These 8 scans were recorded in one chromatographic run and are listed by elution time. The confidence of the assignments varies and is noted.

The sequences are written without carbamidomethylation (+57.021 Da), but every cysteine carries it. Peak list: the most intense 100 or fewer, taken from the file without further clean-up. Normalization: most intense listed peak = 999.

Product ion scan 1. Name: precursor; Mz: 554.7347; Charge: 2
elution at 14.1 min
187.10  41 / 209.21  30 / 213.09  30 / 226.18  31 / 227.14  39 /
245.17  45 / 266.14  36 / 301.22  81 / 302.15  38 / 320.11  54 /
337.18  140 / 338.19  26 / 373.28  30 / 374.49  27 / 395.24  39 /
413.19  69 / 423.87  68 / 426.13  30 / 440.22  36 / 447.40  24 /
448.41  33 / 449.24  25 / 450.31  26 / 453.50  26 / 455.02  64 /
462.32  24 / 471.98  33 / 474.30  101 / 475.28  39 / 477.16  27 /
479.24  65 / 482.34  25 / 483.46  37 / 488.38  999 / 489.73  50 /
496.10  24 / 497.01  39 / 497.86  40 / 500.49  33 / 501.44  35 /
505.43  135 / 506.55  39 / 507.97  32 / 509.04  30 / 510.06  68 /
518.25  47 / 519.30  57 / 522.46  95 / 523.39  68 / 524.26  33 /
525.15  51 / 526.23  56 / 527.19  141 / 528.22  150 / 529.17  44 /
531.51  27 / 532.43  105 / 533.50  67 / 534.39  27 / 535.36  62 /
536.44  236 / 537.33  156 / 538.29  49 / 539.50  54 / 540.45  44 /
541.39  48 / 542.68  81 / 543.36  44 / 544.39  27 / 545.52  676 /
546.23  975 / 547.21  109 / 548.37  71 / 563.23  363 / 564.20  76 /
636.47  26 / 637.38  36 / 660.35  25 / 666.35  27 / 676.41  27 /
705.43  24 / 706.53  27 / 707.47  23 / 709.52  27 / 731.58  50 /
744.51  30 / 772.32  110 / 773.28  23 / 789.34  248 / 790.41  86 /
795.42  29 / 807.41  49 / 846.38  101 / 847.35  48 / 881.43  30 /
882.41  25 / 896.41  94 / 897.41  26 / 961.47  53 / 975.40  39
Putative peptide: AHGAPEPEGED (0.99)
Elemental formula: C45H65N13O20
Matched intensity: 52%
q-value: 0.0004
Residues whose order the peaks leave open: A1-H2, P5-E6
Fragment annotation:
  209.21 b2
  266.14 b3
  320.11 y3
  337.18 b4
  488.38 b10++
  528.22 y5-H2O
  529.17 y5-H2O M+1
  545.52 parent-H2O++
  546.23 y5
  547.21 y5 M+1
  563.23 b6
  564.20 b6 M+1
  660.35 b7
  772.32 y7
  773.28 y7 M+1
  789.34 b8
  790.41 b8 M+1
  846.38 b9
  847.35 b9 M+1
  975.40 b10

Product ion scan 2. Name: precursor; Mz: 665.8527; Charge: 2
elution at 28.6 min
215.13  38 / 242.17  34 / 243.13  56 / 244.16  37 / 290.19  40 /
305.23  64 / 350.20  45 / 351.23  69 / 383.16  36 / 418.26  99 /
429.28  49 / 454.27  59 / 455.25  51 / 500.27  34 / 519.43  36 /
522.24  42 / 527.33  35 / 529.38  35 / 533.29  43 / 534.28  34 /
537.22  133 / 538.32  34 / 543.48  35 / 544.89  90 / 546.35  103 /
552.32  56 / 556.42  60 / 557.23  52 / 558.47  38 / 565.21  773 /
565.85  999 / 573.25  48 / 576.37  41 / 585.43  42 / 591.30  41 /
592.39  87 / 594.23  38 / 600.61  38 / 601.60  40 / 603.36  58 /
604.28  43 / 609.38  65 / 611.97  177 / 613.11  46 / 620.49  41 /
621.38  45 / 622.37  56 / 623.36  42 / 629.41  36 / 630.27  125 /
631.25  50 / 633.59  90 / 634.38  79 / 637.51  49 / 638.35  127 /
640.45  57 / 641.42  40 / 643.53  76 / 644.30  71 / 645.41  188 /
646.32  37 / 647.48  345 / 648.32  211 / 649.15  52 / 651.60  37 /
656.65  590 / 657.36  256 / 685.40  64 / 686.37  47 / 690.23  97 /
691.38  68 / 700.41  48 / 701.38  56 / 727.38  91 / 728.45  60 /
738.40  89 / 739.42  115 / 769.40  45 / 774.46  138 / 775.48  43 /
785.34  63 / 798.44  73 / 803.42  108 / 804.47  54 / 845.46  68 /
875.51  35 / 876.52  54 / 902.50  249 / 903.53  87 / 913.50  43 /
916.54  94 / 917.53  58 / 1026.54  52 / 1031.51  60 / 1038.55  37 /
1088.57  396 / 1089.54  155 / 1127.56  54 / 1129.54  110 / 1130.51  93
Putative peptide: LQ[+0.9840]GEGAEVQLTGK (0.99)
Elemental formula: C56H95N15O22
Matched intensity: 28%
Residues whose order the peaks leave open: L1-Q2, G12-K13
Fragment annotation:
  215.13 a2
  243.13 b2
  305.23 y3
  418.26 y4
  429.28 b4
  544.89 y11++
  546.35 y5
  645.41 y6
  646.32 y6 M+1
  656.65 parent-H2O++
  774.46 y7
  775.48 y7 M+1
  785.34 b8
  845.46 y8
  902.50 y9
  903.53 y9 M+1
  913.50 b9
  1026.54 b10
  1031.51 y10
  1088.57 y11
  1089.54 y11 M+1
  1127.56 b11

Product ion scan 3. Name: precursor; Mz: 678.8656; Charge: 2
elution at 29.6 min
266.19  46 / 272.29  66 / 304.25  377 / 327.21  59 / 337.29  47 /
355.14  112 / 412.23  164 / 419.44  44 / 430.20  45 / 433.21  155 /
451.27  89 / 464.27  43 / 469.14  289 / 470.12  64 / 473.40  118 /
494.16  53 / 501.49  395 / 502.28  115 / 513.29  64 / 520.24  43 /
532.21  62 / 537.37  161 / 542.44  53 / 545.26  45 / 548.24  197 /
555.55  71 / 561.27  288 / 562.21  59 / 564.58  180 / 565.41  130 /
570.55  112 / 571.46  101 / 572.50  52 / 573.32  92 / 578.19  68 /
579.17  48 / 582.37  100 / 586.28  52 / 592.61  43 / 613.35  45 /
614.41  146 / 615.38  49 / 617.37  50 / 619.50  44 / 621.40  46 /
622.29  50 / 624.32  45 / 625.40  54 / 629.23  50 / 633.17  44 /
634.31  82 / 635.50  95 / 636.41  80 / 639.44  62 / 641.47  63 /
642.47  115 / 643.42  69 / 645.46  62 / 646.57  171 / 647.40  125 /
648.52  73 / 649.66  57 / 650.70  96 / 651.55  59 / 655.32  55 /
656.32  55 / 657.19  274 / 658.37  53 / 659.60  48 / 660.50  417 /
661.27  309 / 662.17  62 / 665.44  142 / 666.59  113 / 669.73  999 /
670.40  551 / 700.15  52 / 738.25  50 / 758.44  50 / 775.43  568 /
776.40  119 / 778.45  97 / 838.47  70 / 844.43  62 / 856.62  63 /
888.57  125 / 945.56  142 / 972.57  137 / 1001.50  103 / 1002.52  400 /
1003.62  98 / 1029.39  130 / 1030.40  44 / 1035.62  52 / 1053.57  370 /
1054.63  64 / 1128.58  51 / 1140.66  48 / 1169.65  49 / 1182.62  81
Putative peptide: ET[-18.0106]AAGGLTLKEER (0.85)
Elemental formula: C57H97N17O21
Matched intensity: 45%
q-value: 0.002
Residues whose order the peaks leave open: T2-A3, T8-L9
Fragment annotation:
  266.19 b3-H2O
  304.25 y2
  327.21 a4
  355.14 b4
  412.23 b5
  433.21 y3
  451.27 b6-H2O
  469.14 b6
  470.12 b6 M+1
  473.40 y8++
  537.37 y10++
  561.27 y4
  562.21 y4 M+1
  582.37 b7
  614.41 y12++
  655.32 a8
  669.73 parent-H2O++
  758.44 y6-NH3
  775.43 y6
  776.40 y6 M+1
  778.45 b9-H2O
  888.57 y7
  945.56 y8
  1002.52 y9
  1003.62 y9 M+1
  1035.62 b11-H2O
  1053.57 b11
  1054.63 b11 M+1
  1182.62 b12

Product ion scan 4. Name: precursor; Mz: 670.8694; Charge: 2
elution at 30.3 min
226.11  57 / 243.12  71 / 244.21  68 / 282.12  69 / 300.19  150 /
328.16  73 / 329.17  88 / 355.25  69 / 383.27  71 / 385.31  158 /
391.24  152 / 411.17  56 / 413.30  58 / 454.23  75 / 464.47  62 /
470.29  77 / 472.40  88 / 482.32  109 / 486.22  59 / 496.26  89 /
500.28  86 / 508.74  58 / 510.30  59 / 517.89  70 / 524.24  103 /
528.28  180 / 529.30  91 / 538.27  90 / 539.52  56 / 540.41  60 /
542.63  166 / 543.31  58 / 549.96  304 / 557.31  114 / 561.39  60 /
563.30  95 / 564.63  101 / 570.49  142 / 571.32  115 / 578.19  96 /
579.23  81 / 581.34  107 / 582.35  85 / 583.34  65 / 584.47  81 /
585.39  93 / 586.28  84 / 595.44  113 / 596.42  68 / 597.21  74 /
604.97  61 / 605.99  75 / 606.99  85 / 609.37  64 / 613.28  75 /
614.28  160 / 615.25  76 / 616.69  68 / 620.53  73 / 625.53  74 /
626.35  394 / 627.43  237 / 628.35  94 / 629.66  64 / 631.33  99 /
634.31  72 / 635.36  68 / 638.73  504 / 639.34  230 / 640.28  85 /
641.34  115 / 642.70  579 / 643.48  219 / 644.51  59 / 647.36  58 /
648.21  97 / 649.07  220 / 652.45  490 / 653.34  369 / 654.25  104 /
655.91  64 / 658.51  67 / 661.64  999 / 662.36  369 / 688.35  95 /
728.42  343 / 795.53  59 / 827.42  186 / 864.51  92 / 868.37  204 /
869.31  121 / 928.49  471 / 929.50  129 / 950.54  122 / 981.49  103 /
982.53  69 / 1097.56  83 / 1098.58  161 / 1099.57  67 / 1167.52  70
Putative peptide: IEGITVTVHM[+15.9949]PK (0.99)
Elemental formula: C59H101N15O18S
Matched intensity: 32%
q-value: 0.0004
Residues whose order the peaks leave open: I1-E2, T7-V8, P11-K12
Fragment annotation:
  243.12 b2
  244.21 y2
  282.12 b3-H2O
  300.19 b3
  385.31 a4
  391.24 y3
  413.30 b4
  486.22 a5
  496.26 b5-H2O
  510.30 y4-H2O
  528.28 y4
  549.96 y10++
  585.39 a6
  595.44 b6-H2O
  609.37 y5-H2O
  613.28 b6
  661.64 parent-H2O++
  728.42 y6
  795.53 b8-H2O
  827.42 y7
  928.49 y8
  929.50 y8 M+1
  950.54 b9
  1097.56 b10
  1098.58 y10
  1099.57 y10 M+1

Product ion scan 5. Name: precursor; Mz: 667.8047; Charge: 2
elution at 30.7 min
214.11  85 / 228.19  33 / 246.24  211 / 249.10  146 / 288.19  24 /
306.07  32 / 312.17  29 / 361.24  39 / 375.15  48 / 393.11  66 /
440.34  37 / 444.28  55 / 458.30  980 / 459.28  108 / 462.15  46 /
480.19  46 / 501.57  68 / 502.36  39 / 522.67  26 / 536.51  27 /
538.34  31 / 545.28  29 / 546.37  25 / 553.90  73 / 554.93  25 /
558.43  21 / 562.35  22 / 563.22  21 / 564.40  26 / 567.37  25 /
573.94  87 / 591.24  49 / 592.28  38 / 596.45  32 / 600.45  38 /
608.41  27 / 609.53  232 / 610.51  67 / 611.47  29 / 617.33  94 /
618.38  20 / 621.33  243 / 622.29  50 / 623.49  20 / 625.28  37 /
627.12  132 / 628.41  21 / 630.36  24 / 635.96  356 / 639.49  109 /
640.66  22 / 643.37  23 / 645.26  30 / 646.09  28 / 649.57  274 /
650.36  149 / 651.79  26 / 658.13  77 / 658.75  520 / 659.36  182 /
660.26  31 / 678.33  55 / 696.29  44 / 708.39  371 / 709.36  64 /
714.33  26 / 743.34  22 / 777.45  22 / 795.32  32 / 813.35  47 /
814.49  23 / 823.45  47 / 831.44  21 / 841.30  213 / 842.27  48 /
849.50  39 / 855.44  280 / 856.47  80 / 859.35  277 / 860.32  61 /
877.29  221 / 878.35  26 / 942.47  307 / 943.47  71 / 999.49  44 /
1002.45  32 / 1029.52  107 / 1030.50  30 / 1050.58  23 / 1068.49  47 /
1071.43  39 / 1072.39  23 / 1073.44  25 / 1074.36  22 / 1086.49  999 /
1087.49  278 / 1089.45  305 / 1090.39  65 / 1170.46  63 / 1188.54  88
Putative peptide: TM[+15.9949]GSSFSYPDVK (0.99)
Elemental formula: C58H87N13O21S
Matched intensity: 67%
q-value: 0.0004
Residues whose order the peaks leave open: none
Fragment annotation:
  228.19 y2-H2O
  246.24 y2
  249.10 b2
  288.19 b3-H2O
  306.07 b3
  361.24 y3
  375.15 b4-H2O
  393.11 b4
  440.34 y4-H2O
  458.30 y4
  459.28 y4 M+1
  462.15 b5-H2O
  480.19 b5
  617.33 y11++
  621.33 y5
  622.29 y5 M+1
  627.12 b6
  658.75 parent-H2O++
  696.29 b7-H2O
  708.39 y6
  709.36 y6 M+1
  714.33 b7
  855.44 y7
  856.47 y7 M+1
  859.35 b8-H2O
  860.32 b8-H2O M+1
  877.29 b8
  878.35 b8 M+1
  942.47 y8
  943.47 y8 M+1
  1029.52 y9
  1030.50 y9 M+1
  1068.49 y10-H2O
  1071.43 b10-H2O
  1072.39 b10-H2O M+1
  1086.49 y10
  1087.49 y10 M+1
  1089.45 b10
  1090.39 b10 M+1
  1170.46 b11-H2O
  1188.54 b11

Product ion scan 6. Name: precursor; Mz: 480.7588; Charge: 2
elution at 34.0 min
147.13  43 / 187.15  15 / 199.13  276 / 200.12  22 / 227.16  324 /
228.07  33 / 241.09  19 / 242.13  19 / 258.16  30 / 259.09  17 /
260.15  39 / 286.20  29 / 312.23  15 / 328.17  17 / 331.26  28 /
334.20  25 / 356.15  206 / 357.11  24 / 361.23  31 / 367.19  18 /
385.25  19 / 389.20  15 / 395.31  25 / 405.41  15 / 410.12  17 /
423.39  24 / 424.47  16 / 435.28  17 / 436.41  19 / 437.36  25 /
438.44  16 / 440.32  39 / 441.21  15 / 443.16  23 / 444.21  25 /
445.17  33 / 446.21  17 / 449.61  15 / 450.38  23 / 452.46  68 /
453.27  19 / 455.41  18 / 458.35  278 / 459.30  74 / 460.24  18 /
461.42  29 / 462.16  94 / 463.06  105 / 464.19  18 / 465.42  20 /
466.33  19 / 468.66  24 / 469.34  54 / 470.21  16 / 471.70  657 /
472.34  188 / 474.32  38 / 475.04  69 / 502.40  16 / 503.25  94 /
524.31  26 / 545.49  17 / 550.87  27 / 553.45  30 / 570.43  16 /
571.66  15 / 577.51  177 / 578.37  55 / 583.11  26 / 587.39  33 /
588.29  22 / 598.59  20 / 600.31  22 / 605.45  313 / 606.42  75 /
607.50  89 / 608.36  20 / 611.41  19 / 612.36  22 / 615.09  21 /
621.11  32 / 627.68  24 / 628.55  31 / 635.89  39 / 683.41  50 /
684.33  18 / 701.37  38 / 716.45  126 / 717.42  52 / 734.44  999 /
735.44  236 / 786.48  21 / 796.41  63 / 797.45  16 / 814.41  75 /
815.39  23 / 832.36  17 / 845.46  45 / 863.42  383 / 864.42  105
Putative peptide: PEEFPTLK (0.99)
Elemental formula: C45H69N9O14
Matched intensity: 68%
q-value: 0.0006
Residues whose order the peaks leave open: none
Fragment annotation:
  147.13 y1
  199.13 a2
  227.16 b2
  260.15 y2
  356.15 b3
  357.11 b3 M+1
  361.23 y3
  440.32 y4-H2O
  441.21 y4-H2O M+1
  458.35 y4
  459.30 y4 M+1
  471.70 parent-H2O++
  503.25 b4
  587.39 y5-H2O
  600.31 b5
  605.45 y5
  606.42 y5 M+1
  683.41 b6-H2O
  684.33 b6-H2O M+1
  701.37 b6
  716.45 y6-H2O
  734.44 y6
  735.44 y6 M+1
  796.41 b7-H2O
  797.45 b7-H2O M+1
  814.41 b7
  815.39 b7 M+1
  845.46 y7-H2O
  863.42 y7
  864.42 y7 M+1

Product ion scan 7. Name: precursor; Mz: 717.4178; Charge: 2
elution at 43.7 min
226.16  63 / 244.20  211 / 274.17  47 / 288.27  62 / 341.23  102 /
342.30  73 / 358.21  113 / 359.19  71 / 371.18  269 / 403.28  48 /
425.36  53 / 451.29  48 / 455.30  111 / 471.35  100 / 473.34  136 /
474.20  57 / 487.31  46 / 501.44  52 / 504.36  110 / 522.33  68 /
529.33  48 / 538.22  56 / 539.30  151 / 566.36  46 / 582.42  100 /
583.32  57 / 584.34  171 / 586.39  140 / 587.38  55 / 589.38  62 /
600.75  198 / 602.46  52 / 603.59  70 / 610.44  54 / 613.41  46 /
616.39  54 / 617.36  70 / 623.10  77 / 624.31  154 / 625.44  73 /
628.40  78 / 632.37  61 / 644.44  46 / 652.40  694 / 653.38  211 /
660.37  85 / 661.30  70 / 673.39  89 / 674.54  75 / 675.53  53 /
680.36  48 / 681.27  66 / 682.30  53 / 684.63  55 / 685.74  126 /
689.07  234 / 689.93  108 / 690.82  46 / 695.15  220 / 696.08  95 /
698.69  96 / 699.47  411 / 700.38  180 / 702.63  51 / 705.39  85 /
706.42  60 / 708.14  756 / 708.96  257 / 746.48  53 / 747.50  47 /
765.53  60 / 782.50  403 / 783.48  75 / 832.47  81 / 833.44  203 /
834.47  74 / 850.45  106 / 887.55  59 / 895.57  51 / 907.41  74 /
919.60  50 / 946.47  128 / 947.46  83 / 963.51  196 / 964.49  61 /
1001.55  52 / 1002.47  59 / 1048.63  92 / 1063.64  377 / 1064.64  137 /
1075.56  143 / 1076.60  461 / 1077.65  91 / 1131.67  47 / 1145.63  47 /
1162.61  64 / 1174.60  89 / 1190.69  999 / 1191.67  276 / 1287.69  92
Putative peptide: [+42.0106]-GRDPALPTLLNPK (0.80)
Fragment annotation:
  226.16 y2-H2O
  244.20 y2
  341.23 y3-NH3
  358.21 y3
  371.18 b3
  451.29 b4-NH3
  471.35 y4
  522.33 b5-NH3
  539.30 b5
  566.36 y5-H2O
  584.34 y5
  652.40 b6
  653.38 b6 M+1
  708.14 parent-H2O++
  765.53 y7-NH3
  782.50 y7
  783.48 y7 M+1
  832.47 b8-H2O
  833.44 b8-NH3
  834.47 b8-NH3 M+1
  850.45 b8
  895.57 y8
  946.47 b9-NH3
  947.46 b9-NH3 M+1
  963.51 b9
  964.49 b9 M+1
  1048.63 a10
  1063.64 y10
  1064.64 y10 M+1
  1076.60 b10
  1077.65 b10 M+1
  1190.69 b11
  1191.67 b11 M+1
  1287.69 b12

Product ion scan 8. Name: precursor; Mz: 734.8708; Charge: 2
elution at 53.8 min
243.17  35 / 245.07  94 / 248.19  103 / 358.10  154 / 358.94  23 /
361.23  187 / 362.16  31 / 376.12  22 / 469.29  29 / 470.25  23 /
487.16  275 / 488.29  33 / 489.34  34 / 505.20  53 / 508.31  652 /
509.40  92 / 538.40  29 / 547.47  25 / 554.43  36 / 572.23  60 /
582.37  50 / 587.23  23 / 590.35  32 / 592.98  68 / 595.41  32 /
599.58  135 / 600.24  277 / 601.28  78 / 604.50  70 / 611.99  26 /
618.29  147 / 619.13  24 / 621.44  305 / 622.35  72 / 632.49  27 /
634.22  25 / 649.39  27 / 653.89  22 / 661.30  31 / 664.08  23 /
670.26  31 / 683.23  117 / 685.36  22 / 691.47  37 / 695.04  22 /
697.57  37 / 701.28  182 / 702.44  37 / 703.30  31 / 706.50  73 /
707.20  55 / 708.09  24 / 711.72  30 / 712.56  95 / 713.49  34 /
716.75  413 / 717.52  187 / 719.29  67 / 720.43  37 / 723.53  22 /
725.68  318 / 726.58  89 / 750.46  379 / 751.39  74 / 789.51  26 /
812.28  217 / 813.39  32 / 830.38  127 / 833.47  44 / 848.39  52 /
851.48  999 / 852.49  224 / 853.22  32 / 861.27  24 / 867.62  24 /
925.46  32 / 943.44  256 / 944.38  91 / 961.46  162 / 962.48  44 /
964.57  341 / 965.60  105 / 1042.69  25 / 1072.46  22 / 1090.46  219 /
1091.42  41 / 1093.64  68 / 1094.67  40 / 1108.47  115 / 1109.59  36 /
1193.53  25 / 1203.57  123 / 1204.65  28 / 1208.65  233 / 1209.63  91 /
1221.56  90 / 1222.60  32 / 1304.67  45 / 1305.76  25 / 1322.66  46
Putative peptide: EMDELTELFITK (0.99)
Elemental formula: C65H105N13O23S
Matched intensity: 73%
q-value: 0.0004
Residues whose order the peaks leave open: E1-M2, T11-K12
Fragment annotation:
  243.17 b2-H2O
  248.19 y2
  358.10 b3-H2O
  358.94 b3-H2O M+1
  361.23 y3
  362.16 y3 M+1
  376.12 b3
  487.16 b4-H2O
  488.29 b4-H2O M+1
  505.20 b4
  508.31 y4
  509.40 y4 M+1
  590.35 a5
  600.24 b5-H2O
  601.28 b5-H2O M+1
  618.29 b5
  619.13 b5 M+1
  621.44 y5
  622.35 y5 M+1
  701.28 b6-H2O
  702.44 b6-H2O M+1
  719.29 b6
  720.43 b6 M+1
  725.68 parent-H2O++
  750.46 y6
  751.39 y6 M+1
  830.38 b7-H2O
  833.47 y7-H2O
  848.39 b7
  851.48 y7
  852.49 y7 M+1
  943.44 b8-H2O
  944.38 b8-H2O M+1
  961.46 b8
  962.48 b8 M+1
  964.57 y8
  965.60 y8 M+1
  1090.46 b9-H2O
  1091.42 b9-H2O M+1
  1093.64 y9
  1094.67 y9 M+1
  1108.47 b9
  1109.59 b9 M+1
  1203.57 b10-H2O
  1204.65 b10-H2O M+1
  1208.65 y10
  1209.63 y10 M+1
  1221.56 b10
  1222.60 b10 M+1
  1304.67 b11-H2O
  1305.76 b11-H2O M+1

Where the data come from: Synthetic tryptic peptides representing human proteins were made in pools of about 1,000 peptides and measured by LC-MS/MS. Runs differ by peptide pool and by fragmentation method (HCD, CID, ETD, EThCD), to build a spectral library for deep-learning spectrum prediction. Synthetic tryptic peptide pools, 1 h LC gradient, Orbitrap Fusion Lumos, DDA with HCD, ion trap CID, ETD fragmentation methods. Sample conditions: run type: standard; material: synthetic tryptic peptide pool. Fragmentation technique: CID. Expect fragment mass errors of up to 0.5 m/z. Origin: chemical peptide synthesis.